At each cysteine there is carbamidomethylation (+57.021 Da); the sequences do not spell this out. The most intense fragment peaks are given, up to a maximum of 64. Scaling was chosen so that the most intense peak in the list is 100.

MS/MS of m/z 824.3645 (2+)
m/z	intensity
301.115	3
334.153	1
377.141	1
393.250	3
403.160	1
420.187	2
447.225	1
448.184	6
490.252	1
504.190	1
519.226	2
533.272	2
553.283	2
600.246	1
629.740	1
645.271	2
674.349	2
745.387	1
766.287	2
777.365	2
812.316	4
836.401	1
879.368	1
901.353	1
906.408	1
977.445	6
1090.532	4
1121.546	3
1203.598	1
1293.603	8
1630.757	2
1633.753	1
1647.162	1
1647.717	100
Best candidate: (+27.99)-NPDGDREPWCFVK, about even, 40% or other, about even, 60%
Precursor neutral mass: 1646.714 Da
Ions assigned:
301.115	3	?
334.153	1	?
377.141	1	?
393.250	3	y3
403.160	1	?
420.187	2	?
447.225	1	?
448.184	6	?
490.252	1	?
504.190	1	?
519.226	2	?
533.272	2	?
553.283	2	y4
600.246	1	?
629.740	1	?
645.271	2	?
674.349	2	?
745.387	1	?
766.287	2	?
777.365	2	?
812.316	4	b7
836.401	1	y6
879.368	1	?
901.353	1	?
906.408	1	?
977.445	6	?
1090.532	4	?
1121.546	3	y8
1203.598	1	?
1293.603	8	y10
1630.757	2	?
1633.753	1	?
1647.162	1	?
1647.717	100	p

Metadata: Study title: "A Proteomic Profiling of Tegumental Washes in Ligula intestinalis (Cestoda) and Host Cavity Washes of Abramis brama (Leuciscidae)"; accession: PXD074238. Experimental condition: extract: PBS wash with protease inhibitors. Cleavage enzyme: trypsin. Instrument of acquisition: timsTOF Pro.